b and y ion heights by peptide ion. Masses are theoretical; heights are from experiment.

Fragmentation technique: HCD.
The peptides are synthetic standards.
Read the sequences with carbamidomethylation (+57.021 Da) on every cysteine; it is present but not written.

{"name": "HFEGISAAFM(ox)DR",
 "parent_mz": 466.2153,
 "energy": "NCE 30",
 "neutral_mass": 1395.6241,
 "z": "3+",
 "mz_values": [175.119,285.135,290.146,292.628,328.147,336.161,363.666,414.177,437.181,471.199,584.250,655.287,671.315,726.324,742.352,813.356],
 "intensity_values": [28,44,14,26,12,8,2,7,46,63,100,81,29,22,24,22],
 "assignment": ["y1","b2","y2","y4(2+)","y5(2+)","b6(2+)","y6(2+)","b3","y3","b4","y4","y5","b6","y6","b7","y7"]}

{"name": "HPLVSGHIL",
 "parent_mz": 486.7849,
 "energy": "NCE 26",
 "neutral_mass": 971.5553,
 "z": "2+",
 "mz_values": [132.102,220.137,235.119,245.186,296.166,364.696,418.255,421.238,447.271,526.298,591.325,625.367,728.384,738.451,835.504],
 "intensity_values": [27,2,28,18,2,100,41,45,3,6,17,9,51,16,31],
 "assignment": ["y1","y4(2+)","b2","y2","b6(2+)","b7(2+)","y8(2+)","b8(2+)","b4","y5","b6","y6","b7","y7","y8"]}

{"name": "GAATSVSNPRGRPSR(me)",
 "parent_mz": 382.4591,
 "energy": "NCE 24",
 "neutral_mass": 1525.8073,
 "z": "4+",
 "mz_values": [129.066,200.103,301.151,347.528,380.551,409.562,443.244,446.901,466.924,520.789,570.323,613.839,664.363],
 "intensity_values": [13,4,1,4,12,61,88,5,100,5,4,11,1],
 "assignment": ["b2","b3","b4","y9(3+)","y10(3+)","y11(3+)","y12(3+)","b14(3+)","y13(3+)","y9(2+)","y10(2+)","y11(2+)","y12(2+)"]}

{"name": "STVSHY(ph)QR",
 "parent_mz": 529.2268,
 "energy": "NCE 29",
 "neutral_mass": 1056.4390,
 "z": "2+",
 "mz_values": [175.119,189.087,288.155,303.178,342.137,375.187,385.653,435.187,485.711,512.246,546.207,683.266,770.298,869.367],
 "intensity_values": [10,22,4,3,29,3,63,56,21,3,30,40,100,24],
 "assignment": ["y1","b2","b3","y2","y4(2+)","b4","y5(2+)","y6(2+)","y7(2+)","b5","y3","y4","y5","y6"]}

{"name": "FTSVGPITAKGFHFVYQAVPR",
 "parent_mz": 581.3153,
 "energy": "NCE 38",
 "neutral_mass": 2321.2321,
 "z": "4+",
 "mz_values": [175.119,186.124,249.123,272.172,371.240,442.277,558.801,570.336,589.298,611.005,630.012,632.335,660.846,684.363,724.893,733.399,760.412,795.427,810.936,832.468,867.478,916.004,944.515,979.536,1116.595,1263.663,1320.685,1448.780,1519.817,1620.865],
 "intensity_values": [32,2,23,42,9,34,13,38,3,6,9,3,7,2,26,100,22,2,44,60,13,12,27,44,23,9,29,8,3,4],
 "assignment": ["y1","y3(2+)","b2","y2","y3","y4","y9(2+)","y5","b6","y16(3+)","y17(3+)","y10(2+)","y11(2+)","b19(3+)","y12(2+)","y6","y13(2+)","b15(2+)","y14(2+)","y7","y15(2+)","y16(2+)","y17(2+)","y8","y9","y10","y11","y12","y13","y14"]}

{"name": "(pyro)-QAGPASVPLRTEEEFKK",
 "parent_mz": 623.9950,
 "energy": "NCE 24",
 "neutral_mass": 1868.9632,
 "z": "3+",
 "mz_values": [147.113,337.151,408.188,422.276,495.220,533.780,551.319,590.322,638.848,680.361,688.383,731.899,767.417,815.944,844.454,910.452],
 "intensity_values": [2,16,27,2,8,2,1,1,100,3,49,97,18,3,3,1],
 "assignment": ["y1","b4","b5","y3","b6","y8(2+)","y4","y9(2+)","y10(2+)","y5","y11(2+)","y12(2+)","y13(2+)","y14(2+)","y15(2+)","y7"]}

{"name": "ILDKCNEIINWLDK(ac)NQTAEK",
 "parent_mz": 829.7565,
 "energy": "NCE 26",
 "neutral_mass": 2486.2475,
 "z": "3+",
 "mz_values": [147.113,227.175,276.155,342.202,347.193,430.727,437.210,448.240,470.297,488.241,493.752,544.783,550.294,576.299,607.316,630.328,637.822,690.342,694.844,700.356,744.371,751.386,860.447,873.413,975.474,986.498,1020.515,1088.558,1099.582,1131.047,1213.625,1274.638,1388.680,1399.704,1501.765,1512.788,1627.815],
 "intensity_values": [9,10,10,3,12,3,14,18,1,4,12,9,6,10,15,5,9,30,4,26,3,2,26,40,100,49,4,60,24,2,28,21,20,7,5,2,1],
 "assignment": ["y1","b2","y2","b3","y3","y7(2+)","b7(2+)","y4","b4","y8(2+)","b8(2+)","y9(2+)","b9(2+)","y5","b10(2+)","b5","y10(2+)","y6","y11(2+)","b11(2+)","b6","y12(2+)","y7","b7","y8","b8","b16(2+)","y9","b9","y18(2+)","b10","y10","y11","b11","y12","b12","b13"]}

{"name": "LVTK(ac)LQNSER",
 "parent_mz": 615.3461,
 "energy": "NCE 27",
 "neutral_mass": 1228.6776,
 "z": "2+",
 "mz_values": [175.119,213.160,304.162,314.207,391.194,458.746,484.313,505.237,509.270,558.804,597.397,633.295,725.456,746.379,839.499,916.485,1017.532,1116.601],
 "intensity_values": [6,36,4,7,10,10,9,26,100,10,7,52,3,68,1,24,85,3],
 "assignment": ["y1","b2","y2","b3","y3","y7(2+)","b4","y4","y8(2+)","y9(2+)","b5","y5","b6","y6","b7","y7","y8","y9"]}

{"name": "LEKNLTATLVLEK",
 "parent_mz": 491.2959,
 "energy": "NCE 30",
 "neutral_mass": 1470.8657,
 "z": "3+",
 "mz_values": [147.113,243.134,244.658,276.155,299.682,301.200,350.205,351.723,371.229,385.724,389.239,485.272,488.308,598.356,601.392,615.377,679.898,699.404,702.440,770.441,773.477,871.488,874.524,984.572,987.608],
 "intensity_values": [24,33,2,31,2,5,6,8,2,4,60,30,100,15,65,7,2,12,73,15,41,20,18,5,5],
 "assignment": ["y1","b2","y4(2+)","y2","b5(2+)","y5(2+)","b6(2+)","y6(2+)","b3","b7(2+)","y3","b4","y4","b5","y5","y11(2+)","y12(2+)","b6","y6","b7","y7","b8","y8","b9","y9"]}

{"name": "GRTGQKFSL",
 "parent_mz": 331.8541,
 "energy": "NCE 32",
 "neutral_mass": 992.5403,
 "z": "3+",
 "mz_values": [132.102,158.092,214.130,219.134,314.680,315.178,340.192,366.202,372.199,388.214,431.730,494.297,500.258,628.353],
 "intensity_values": [49,3,42,17,3,18,3,11,48,22,13,15,100,24],
 "assignment": ["y1","b3(2+)","b2","y2","b6(2+)","b3","y6(2+)","y3","b4","b7(2+)","b8(2+)","y4","b5","b6"]}

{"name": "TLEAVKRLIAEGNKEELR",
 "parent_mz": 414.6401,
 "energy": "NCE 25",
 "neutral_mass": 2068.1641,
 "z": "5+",
 "mz_values": [175.119,215.139,273.648,288.203,337.695,344.182,365.901,408.915,417.246,423.227,476.604,487.749,519.302,523.267,546.288,552.325,576.004,619.018],
 "intensity_values": [30,59,4,30,11,7,4,7,48,48,7,19,37,19,37,22,100,44],
 "assignment": ["y1","b2","y4(2+)","y2","y5(2+)","b3","b10(3+)","b11(3+)","y3","y7(2+)","y12(3+)","y8(2+)","y13(3+)","y9(2+)","y4","y14(3+)","y15(3+)","y16(3+)"]}

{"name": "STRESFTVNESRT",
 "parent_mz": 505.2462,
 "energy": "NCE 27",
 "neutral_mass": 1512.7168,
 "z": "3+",
 "mz_values": [120.066,276.167,303.646,345.188,353.180,354.669,363.199,403.704,405.193,454.727,474.231,492.241,561.263,576.270,606.284,663.326,697.837,705.353,708.331,806.400,809.379,908.447],
 "intensity_values": [2,2,7,2,5,1,25,1,12,2,4,25,6,2,100,1,2,18,19,5,37,9],
 "assignment": ["y1","y2","y5(2+)","b3","y6(2+)","b6(2+)","y3","y7(2+)","b7(2+)","b8(2+)","b4","y4","b5","b10(2+)","y5","y11(2+)","b12(2+)","y6","b6","y7","b7","b8"]}

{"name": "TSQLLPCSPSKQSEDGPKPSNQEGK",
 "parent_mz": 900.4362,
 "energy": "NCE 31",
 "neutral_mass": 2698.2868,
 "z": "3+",
 "mz_values": [189.087,204.134,317.146,430.230,521.270,543.314,578.783,759.363,858.413,906.940,950.456,984.511,1030.471,1041.532,1078.997,1135.540,1156.559,1285.602,1372.634,1500.693],
 "intensity_values": [2,4,28,39,6,6,2,27,2,12,9,3,6,25,100,12,3,2,4,2],
 "assignment": ["b2","y2","b3","b4","y10(2+)","b5","y11(2+)","y7","y16(2+)","y17(2+)","y18(2+)","y9","y19(2+)","y10","y20(2+)","y21(2+)","y11","y12","y13","y14"]}